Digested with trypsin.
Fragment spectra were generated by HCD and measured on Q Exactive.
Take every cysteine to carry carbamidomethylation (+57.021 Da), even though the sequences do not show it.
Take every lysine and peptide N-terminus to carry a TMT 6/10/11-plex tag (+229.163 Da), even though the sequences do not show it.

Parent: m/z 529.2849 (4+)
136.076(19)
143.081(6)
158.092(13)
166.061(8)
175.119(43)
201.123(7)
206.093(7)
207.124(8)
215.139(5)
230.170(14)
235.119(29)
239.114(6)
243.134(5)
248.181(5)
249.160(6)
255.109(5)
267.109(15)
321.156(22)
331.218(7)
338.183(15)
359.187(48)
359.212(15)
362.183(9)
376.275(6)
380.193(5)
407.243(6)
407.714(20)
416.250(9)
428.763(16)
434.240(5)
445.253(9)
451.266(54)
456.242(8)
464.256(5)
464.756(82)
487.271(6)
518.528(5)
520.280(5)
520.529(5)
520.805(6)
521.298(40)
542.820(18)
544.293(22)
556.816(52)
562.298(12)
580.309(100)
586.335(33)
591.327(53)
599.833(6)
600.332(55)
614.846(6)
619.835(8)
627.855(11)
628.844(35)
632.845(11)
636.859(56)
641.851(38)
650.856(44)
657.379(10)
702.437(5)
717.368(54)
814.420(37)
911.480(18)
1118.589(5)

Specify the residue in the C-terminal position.
R = arginine.

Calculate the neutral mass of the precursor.
First m/z − 1.00728, then × 4: 2113.110 Da.

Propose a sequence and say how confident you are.
EQGLRDIASTPHELYR [near certain]

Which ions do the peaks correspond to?
imm. Y (136.08) | y1-NH3 (158.09) | y1 (175.12) | int PH-CO (207.12) | int EL-CO (215.14) | tag ion (230.17) | int PH (235.12) | int HE-CO (239.11) | int EL (243.13) | int HE (267.11) | y2-NH3 (321.16) | a1 (331.22) | y2 (338.18) | y5++ (359.19) | b1 (359.21) | int HEL-H2O (362.18) | int HEL (380.19) | b5++ (407.24) | y6++ (407.71) | y3-NH3 (434.24) | y3 (451.27) | b6-NH3++ (456.24) | b6++ (464.76) | b2 (487.27) | b7++ (521.30) | b3 (544.29) | b8++ (556.82) | y4-H2O (562.30) | y4 (580.31) | b9-H2O++ (591.33) | b9++ (600.33) | b10-H2O++ (641.85) | b10++ (650.86) | b4 (657.38) | y5 (717.37) | y6 (814.42) | b6-NH3 (911.48)

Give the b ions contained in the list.
b1, b2, b3, b4, b5, b6, b7, b8, b9 and b10.

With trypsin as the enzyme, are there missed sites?
Number missed: 1, directly after R5.

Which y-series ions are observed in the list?
y1, y2, y3, y4, y5 and y6.

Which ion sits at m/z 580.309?
The peak at m/z 580.309 is assigned to y4, which represents the last 4 residues (ELYR), charge 1+.